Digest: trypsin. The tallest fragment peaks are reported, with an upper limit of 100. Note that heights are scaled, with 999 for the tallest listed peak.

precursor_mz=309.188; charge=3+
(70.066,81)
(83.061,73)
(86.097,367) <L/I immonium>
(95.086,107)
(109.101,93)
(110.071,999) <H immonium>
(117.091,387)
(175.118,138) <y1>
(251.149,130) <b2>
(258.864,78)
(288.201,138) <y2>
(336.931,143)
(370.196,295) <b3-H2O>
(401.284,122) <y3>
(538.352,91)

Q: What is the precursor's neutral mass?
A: The calculation (m/z − 1.00728) × 3 returns 924.542 Da.

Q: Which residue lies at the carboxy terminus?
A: Arginine, R.

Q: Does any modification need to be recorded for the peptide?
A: The answer is no.

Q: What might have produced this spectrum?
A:
- HLHHLLR | 99%

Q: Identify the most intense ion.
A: That peak, m/z 110.071, is H immonium: the immonium ion of histidine.

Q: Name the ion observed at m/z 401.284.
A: m/z 401.284 is y3: the last 3 residues (LLR), charge 1+.